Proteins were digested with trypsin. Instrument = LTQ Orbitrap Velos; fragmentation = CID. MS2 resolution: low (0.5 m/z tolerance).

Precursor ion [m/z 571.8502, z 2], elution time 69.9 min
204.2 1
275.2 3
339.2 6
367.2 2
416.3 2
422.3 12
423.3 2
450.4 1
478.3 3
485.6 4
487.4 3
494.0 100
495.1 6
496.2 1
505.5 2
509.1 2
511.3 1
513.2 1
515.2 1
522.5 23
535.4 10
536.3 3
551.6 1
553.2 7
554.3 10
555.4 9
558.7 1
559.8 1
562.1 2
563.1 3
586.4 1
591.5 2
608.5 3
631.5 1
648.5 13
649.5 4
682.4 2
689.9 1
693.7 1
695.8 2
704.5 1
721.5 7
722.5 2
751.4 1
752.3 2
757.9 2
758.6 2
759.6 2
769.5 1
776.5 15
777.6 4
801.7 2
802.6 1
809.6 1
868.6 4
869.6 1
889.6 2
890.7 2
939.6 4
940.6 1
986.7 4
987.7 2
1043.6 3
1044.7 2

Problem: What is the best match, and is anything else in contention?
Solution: VGPLQILFAGK (0.99)

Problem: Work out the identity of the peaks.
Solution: 275.2 -> y3 +AGK | 422.3 -> y4 +F | 535.4 -> y5 +L | 648.5 -> y6 +I | 776.5 -> y7 +Q | 889.6 -> y8 +L | 986.7 -> y9 +P | 494.0 -> y9^2 | 1043.6 -> y10 +G | 522.5 -> y10^2 | 608.5 -> b6 | 721.5 -> b7 +L | 868.6 -> b8 +F | 939.6 -> b9 +A | 478.3 -> b5-17 | 591.5 -> b6-17 | 339.2 -> a4 | 563.1 -> prec-18^2 | 423.3 -> y4 iso1 | 536.3 -> y5 iso1 | 649.5 -> y6 iso1 | 722.5 -> b7 iso1 | 777.6 -> y7 iso1 | 869.6 -> b8 iso1 | 940.6 -> b9 iso1 | 987.7 -> y9 iso1 | 1044.7 -> y10 iso1

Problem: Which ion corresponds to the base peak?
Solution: Assignment for m/z 494.0: y9^2, i.e. the last 9 residues (PLQILFAGK), charge 2+.

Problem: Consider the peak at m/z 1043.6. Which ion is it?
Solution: Identity of m/z 1043.6: y10 - the last 10 residues (GPLQILFAGK), charge 1+.

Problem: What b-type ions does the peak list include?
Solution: b6, b7, b8 and b9.